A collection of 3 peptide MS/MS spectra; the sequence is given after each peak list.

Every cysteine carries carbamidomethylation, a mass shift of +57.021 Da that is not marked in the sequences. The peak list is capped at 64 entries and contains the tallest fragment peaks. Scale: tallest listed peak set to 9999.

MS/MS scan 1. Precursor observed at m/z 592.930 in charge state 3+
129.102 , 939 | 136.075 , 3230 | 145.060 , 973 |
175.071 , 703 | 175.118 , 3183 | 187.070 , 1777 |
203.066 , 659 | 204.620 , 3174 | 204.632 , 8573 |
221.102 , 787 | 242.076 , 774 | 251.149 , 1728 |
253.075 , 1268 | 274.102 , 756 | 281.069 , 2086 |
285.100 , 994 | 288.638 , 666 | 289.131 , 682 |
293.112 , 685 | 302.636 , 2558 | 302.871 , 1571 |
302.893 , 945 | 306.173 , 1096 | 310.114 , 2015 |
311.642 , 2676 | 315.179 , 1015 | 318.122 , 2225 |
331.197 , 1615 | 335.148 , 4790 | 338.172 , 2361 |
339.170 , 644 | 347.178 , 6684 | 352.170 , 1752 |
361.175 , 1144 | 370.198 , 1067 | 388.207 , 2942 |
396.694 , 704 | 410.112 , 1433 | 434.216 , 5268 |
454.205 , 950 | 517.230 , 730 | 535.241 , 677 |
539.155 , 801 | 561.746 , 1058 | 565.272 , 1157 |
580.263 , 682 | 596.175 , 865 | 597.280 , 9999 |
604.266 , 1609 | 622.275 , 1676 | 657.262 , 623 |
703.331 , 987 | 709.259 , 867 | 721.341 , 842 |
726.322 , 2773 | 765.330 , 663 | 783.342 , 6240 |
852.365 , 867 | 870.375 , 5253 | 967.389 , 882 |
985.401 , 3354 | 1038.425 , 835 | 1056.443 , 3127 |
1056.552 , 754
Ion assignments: 136.075 is imm Y, 145.060 is internal-SG, 175.071 is internal-DS-CO, 175.118 is y1, 187.070 is internal-AD, 203.066 is internal-DS, 251.149 is b2, 274.102 is internal-ADS, 285.100 is internal-HM[+15.9949], 293.112 is internal-EY, 302.636 is b5-H2O 2+, 311.642 is b5 2+, 318.122 is y2-NH3, 335.148 is y2, 352.170 is b6-H2O 2+, 361.175 is b6 2+, 370.198 is b3-H2O, 388.207 is b3, 396.694 is b7 2+, 434.216 is y3, 454.205 is b8 2+, 517.230 is b4-H2O, 535.241 is b4, 597.280 is y4, 604.266 is b5-H2O, 622.275 is b5, 703.331 is b6-H2O, 721.341 is b6, 726.322 is y5, 765.330 is y6-H2O, 783.342 is y6, 852.365 is y7-H2O, 870.375 is y7, 967.389 is y8-H2O, 985.401 is y8, 1038.425 is y9-H2O, 1056.443 is y9
Suggested sequence: LHHM[+15.9949]SVADSGEYVCR (99%)
Theoretical neutral mass: 1775.7719 Da

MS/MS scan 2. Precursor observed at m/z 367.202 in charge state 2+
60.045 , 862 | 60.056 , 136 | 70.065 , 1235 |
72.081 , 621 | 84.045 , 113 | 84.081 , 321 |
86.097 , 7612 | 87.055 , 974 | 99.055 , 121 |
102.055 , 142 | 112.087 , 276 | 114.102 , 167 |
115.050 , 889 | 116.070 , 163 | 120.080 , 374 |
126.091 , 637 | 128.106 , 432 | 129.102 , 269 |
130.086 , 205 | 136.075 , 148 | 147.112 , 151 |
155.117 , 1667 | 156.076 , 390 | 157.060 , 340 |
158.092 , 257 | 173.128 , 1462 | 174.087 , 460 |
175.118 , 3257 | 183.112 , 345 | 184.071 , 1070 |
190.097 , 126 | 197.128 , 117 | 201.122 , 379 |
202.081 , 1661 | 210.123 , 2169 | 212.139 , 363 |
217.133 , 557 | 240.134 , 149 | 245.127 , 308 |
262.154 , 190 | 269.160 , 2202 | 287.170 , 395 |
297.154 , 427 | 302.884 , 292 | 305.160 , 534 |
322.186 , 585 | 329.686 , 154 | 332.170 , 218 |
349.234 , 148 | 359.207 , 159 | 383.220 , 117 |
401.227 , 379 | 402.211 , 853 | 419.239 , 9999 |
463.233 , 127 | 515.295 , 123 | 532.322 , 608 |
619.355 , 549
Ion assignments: 60.045 is imm S, 70.065 is imm P, 86.097 is imm L/I, 87.055 is a2, 112.087 is imm R-NH3, 115.050 is b2, 120.080 is imm F, 158.092 is y1-NH3, 173.128 is internal-SL-CO, 174.087 is a3, 175.118 is y1, 183.112 is internal-SL-H2O, 184.071 is b3-H2O, 201.122 is internal-SL, 202.081 is b3, 217.133 is internal-PF-CO, 245.127 is internal-PF, 297.154 is b4-H2O, 305.160 is y2-NH3, 322.186 is y2, 329.686 is y6-H2O 2+, 401.227 is y3-H2O, 402.211 is y3-NH3, 419.239 is y3, 515.295 is y4-NH3, 532.322 is y4, 619.355 is y5
Suggested sequence: GGSLPFR (99%)
Theoretical neutral mass: 732.3919 Da

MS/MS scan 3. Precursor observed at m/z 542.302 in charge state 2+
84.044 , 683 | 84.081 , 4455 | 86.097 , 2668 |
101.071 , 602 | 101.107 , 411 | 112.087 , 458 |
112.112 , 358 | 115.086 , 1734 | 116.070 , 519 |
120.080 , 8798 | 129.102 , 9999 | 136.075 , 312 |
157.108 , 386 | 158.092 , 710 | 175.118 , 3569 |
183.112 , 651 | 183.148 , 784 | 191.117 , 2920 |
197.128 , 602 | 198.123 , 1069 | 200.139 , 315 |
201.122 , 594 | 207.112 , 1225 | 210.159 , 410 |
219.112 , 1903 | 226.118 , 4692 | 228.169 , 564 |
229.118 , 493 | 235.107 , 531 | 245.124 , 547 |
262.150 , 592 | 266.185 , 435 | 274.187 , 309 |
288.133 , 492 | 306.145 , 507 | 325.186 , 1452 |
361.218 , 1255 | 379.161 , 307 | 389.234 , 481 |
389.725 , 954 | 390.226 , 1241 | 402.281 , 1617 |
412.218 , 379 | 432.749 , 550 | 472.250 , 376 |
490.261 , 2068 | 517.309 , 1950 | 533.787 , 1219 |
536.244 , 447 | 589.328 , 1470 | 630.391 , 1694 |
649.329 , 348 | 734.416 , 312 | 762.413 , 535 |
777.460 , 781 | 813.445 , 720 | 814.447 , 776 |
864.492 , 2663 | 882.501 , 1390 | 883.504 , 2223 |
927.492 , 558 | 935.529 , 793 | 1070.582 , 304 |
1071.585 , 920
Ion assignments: 84.081 is imm K-NH3, 86.097 is imm L/I, 101.107 is imm K, 112.087 is imm R-NH3, 120.080 is imm F, 157.108 is y1-H2O, 158.092 is y1-NH3, 175.118 is y1, 191.117 is a2, 219.112 is b2, 274.187 is y2, 288.133 is b3-H2O, 306.145 is b3, 389.234 is y6 2+, 402.281 is y3, 432.749 is y7 2+, 517.309 is y4, 630.391 is y5, 777.460 is y6, 864.492 is y7, 935.529 is y8
Suggested sequence: FASFIDKVR via the M+1 peak (90%)
Theoretical neutral mass: 1081.5920 Da
Probably co-isolated: RSYEIIFR/2 at m/z 542.30, with 536.244 is b4, 649.329 is b5, 762.413 is b6, 927.492 is y7

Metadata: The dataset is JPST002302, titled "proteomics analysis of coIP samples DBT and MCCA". The sample was obtained from Mus musculus. Recorded for this sample: genotype: wild type; treatment: anti-MCCA antibody pull-down. enzyme=trypsin. Which instrument and fragmentation? Q Exactive and HCD.